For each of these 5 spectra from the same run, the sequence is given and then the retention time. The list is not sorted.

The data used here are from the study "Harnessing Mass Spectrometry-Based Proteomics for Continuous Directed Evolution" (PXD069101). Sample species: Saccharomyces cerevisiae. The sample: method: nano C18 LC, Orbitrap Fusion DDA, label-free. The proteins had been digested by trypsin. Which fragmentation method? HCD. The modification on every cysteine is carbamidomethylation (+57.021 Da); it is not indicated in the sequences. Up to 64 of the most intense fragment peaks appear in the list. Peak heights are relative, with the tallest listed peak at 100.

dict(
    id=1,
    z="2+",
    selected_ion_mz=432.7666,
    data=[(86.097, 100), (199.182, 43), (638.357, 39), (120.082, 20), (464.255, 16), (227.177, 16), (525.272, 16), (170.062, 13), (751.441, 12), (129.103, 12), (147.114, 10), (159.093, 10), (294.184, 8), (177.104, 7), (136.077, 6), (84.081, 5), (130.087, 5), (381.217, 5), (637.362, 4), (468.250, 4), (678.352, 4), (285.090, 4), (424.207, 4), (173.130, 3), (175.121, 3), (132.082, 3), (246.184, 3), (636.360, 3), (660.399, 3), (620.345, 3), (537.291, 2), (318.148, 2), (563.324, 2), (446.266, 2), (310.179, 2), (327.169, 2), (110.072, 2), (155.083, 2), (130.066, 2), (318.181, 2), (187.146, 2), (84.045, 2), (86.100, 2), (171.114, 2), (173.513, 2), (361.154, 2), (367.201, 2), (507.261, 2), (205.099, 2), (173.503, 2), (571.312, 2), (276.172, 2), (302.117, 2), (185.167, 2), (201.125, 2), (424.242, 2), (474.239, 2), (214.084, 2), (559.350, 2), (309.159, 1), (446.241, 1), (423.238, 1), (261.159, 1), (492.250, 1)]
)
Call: ILLGSSFK
Posterior probability: 0.99
Fragment annotation: 147.11: y1 | 294.18: y2 | 381.22: y3 | 468.25: y4 | 525.27: y5 | 638.36: y6 | 751.44: y7 | 227.18: b2 | 129.10: y1-H2O | 130.09: y1-NH3 | 276.17: y2-H2O | 507.26: y5-H2O | 620.35: y6-H2O | 199.18: a2 | 171.11: int LG | 84.08: imm(K-NH3) | 86.10: imm(L/I) | 120.08: imm(F)
Looks chimeric with: WDVPGYK (2+), giving 302.12: b2 | 310.18: y2 | 367.20: y3 | 464.26: y4 | 563.32: y5 | 678.35: y6
Recorded at 16.5 min

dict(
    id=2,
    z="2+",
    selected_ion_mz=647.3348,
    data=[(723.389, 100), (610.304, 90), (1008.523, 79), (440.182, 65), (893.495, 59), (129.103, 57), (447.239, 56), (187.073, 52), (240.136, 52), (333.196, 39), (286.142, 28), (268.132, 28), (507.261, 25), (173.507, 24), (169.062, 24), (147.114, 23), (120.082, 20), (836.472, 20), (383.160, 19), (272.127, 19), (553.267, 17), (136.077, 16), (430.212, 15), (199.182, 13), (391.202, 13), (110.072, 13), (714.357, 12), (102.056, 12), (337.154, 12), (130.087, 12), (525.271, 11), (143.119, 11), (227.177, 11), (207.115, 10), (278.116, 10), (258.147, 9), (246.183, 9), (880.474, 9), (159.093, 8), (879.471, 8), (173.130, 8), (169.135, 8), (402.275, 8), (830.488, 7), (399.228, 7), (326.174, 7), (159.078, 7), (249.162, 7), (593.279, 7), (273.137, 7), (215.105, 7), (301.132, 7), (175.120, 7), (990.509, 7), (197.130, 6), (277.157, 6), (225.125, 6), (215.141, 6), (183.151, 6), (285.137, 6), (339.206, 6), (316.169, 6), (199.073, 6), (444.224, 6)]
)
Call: EGVDGLLYNWK
Posterior probability: 0.99
Fragment annotation: 147.11: y1 | 333.20: y2 | 447.24: y3 | 610.30: y4 | 723.39: y5 | 836.47: y6 | 893.50: y7 | 1008.52: y8 | 187.07: b2 | 286.14: b3 | 129.10: y1-H2O | 130.09: y1-NH3 | 316.17: y2-NH3 | 430.21: y3-NH3 | 593.28: y4-NH3 | 990.51: y8-H2O | 169.06: b2-H2O | 268.13: b3-H2O | 383.16: b4-H2O | 440.18: b5-H2O | 553.27: b6-H2O | 102.06: a1 | 159.08: a2 | 258.15: a3 | 199.18: int LL-CO | 215.11: int VD | 227.18: int LL | 249.16: int LY-CO | 272.13: int GVD | 273.14: int NW-CO | 277.16: int LY | 278.12: int YN | 301.13: int NW | 391.20: int LYN | 399.23: int DGLL | 136.08: imm(Y) | 159.09: imm(W)
Recorded at 23.9 min

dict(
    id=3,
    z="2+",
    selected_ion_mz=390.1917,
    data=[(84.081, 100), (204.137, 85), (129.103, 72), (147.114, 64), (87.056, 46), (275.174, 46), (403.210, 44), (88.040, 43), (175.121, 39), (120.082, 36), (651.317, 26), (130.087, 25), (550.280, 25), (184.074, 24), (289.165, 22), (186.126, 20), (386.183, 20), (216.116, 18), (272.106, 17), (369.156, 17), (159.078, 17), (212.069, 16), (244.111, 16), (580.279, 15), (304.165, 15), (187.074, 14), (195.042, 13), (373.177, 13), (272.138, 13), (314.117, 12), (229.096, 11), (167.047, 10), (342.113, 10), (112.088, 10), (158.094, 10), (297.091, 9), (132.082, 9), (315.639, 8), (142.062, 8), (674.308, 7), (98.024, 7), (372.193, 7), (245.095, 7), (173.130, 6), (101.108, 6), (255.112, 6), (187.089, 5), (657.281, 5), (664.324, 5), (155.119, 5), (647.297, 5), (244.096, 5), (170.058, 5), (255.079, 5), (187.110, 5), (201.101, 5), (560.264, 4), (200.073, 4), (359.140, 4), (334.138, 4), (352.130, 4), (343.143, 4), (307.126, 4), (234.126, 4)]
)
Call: NNFEAGK
Posterior probability: 0.90
Fragment annotation: 147.11: y1 | 204.14: y2 | 275.17: y3 | 229.10: b2 | 129.10: y1-H2O | 130.09: y1-NH3 | 187.11: y2-NH3 | 212.07: b2-NH3 | 359.14: b3-NH3 | 87.06: a1 | 201.10: a2 | 84.08: imm(K-NH3) | 101.11: imm(K) | 120.08: imm(F)
Recorded at 6.9 min

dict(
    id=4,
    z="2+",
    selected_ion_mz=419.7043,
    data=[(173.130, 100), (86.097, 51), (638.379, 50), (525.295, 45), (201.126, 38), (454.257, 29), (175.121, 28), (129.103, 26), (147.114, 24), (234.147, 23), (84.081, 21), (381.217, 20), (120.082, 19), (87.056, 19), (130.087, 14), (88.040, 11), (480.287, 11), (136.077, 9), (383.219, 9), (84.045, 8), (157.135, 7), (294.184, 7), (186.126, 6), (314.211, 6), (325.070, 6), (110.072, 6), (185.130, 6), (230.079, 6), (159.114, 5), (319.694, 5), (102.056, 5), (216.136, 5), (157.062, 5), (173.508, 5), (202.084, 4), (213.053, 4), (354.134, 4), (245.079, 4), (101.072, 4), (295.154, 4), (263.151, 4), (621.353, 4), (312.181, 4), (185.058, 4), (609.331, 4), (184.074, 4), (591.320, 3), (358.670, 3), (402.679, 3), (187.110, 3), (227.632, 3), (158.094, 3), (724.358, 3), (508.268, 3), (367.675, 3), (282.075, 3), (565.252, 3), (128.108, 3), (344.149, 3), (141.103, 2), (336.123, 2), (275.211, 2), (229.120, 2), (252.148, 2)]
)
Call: NDEVFSK
Posterior probability: 0.99
Fragment annotation: 147.11: y1 | 234.15: y2 | 381.22: y3 | 480.29: y4 | 609.33: y5 | 724.36: y6 | 230.08: b2 | 129.10: y1-H2O | 130.09: y1-NH3 | 216.14: y2-H2O | 591.32: y5-H2O | 213.05: b2-NH3 | 87.06: a1 | 202.08: a2 | 344.15: int DEV | 84.05: imm(E-H2O) | 84.08: imm(K-NH3) | 88.04: imm(D) | 102.06: imm(E) | 120.08: imm(F)
Recorded at 8.9 min

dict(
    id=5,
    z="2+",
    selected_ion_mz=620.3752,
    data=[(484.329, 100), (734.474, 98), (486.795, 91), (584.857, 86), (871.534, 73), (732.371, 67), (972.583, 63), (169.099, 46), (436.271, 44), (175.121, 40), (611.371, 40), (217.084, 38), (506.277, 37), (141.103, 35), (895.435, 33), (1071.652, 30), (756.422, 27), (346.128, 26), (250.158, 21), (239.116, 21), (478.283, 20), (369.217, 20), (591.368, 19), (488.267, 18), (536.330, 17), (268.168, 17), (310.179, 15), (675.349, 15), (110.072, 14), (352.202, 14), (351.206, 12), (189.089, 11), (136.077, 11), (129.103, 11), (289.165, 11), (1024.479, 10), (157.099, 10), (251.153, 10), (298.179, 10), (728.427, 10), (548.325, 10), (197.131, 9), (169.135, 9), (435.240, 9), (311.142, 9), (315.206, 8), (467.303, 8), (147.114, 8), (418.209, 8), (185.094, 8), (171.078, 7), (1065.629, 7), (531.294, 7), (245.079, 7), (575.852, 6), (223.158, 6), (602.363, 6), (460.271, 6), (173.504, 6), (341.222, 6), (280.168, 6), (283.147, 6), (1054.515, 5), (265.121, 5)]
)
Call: APVTHIHPLVR
Posterior probability: 0.99
Fragment annotation: 175.12: y1 | 484.33: y4 | 734.47: y6 | 871.53: y7 | 436.27: y7^2 | 972.58: y8 | 486.80: y8^2 | 1071.65: y9 | 536.33: y9^2 | 584.86: y10^2 | 169.10: b2 | 268.17: b3 | 369.22: b4 | 506.28: b5 | 756.42: b7 | 1065.63: b10 | 467.30: y4-NH3 | 478.28: y8-NH3^2 | 575.85: y10-H2O^2 | 250.16: b3-H2O | 351.21: b4-H2O | 488.27: b5-H2O | 141.10: a2 | 341.22: a4 | 728.43: a7 | 611.37: prec-H2O^2 | 169.14: int PV-CO | 197.13: int PV | 223.16: int HI-CO | 239.12: int TH | 251.15: int HI | 280.17: int PVT-H2O | 298.18: int PVT | 352.20: int THI | 435.24: int PVTH | 548.33: int PVTHI | 110.07: imm(H)
Recorded at 9.9 min